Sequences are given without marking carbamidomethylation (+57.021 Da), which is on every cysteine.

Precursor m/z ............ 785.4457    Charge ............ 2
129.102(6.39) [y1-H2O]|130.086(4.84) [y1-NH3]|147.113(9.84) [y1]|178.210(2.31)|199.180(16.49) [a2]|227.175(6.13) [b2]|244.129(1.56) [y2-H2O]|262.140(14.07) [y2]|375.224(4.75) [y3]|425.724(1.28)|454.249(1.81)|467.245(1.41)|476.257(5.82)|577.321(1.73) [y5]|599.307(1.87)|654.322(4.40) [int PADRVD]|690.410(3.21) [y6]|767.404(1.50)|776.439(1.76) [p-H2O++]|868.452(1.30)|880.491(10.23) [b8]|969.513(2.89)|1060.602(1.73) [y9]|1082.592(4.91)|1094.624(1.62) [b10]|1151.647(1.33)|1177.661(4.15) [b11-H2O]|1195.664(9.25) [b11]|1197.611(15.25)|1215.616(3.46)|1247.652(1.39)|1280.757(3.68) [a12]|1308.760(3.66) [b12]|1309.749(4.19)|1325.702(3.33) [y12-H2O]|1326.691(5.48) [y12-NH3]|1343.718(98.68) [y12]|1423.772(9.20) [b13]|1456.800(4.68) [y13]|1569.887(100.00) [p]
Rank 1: LLPADRVDLTTLDK [0.99]
Chemical formula: C69H120N18O23
Calculated monoisotopic mass: 1568.8774 Da
Error: -0.3 ppm
Share of listed intensity explained: 87%
Backbone bonds with an ion: 9 of 13
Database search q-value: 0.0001
From protein: Nucleolar protein 9 (LOC113494430, A0A7E5VJV3)
Order not fixed by the main ion series: P3-D5, R6-D8

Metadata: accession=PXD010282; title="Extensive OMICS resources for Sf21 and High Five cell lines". The study covers Spodoptera frugiperda and Trichoplusia ni. Proteolysis was carried out with trypsin. These are deconvoluted peaks, so an ion of higher charge, the precursor included, can appear at its 1+ m/z.